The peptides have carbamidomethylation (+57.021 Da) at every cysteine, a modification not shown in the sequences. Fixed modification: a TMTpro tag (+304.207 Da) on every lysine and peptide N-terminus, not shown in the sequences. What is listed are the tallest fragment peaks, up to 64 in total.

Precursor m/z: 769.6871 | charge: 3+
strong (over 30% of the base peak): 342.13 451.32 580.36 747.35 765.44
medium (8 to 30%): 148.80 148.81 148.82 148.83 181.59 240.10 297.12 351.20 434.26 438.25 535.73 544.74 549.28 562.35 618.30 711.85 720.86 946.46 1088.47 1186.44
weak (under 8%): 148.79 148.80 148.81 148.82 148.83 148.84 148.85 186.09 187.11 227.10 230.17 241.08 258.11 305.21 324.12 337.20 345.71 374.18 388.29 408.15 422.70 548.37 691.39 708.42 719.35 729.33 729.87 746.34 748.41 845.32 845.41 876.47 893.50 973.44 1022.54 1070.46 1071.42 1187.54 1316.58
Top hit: EDS[Phospho]EPEDVEQGQEK - 0.99
Mods: phosphorylation on S3 | Calculated monoisotopic mass: 2306.0448 Da | Share of listed intensity explained: 62% | Bond coverage: 11 of 13 | From protein: Midasin (Mdn1, A2ANY6) | Protein positions: 4825-4838 | Stretches of unproven order: S3-E4, P5-E6
Peak identities:
y1+ 451.32
y2+ 580.36
y3+ 708.42
y4+ 765.44
y5+ 893.50
y6+ 1022.54
b1+ 434.26
b2+ 549.28
b4+ 845.32
b6+ 1071.42
b7+ 1186.44
y2-H2O+ 562.35
y3-NH3+ 691.39
y3-H2O++ 345.71
y4-NH3+ 748.41
y5-NH3+ 876.47
y5-H2O++ 438.25
b3-H3PO4+ 618.30
b4-H3PO4+ 747.35
b6-H3PO4+ 973.44
b7-H3PO4+ 1088.47
b8-H3PO4+ 1187.54
b9-H3PO4+ 1316.58
internal QG 186.09
internal EP 227.10
internal EQ-H2O 240.10
internal EQ 258.11
internal PED-H2O 324.12
internal PED 342.13
cleaved tag 305.21

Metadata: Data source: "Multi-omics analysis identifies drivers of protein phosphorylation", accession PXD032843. The biological material was derived from Mus musculus. Experimental condition: strain: Collaborative Cross strains (mixed in multiplex); material: heart; treatment: fasted 6 hours; extract: Fe-NTA phosphopeptide enrichment; multiplexed samples: male and female mice of 58 Collaborative Cross strains plus pooled reference. The protease here was trypsin. The technique used to fragment the peptides was HCD.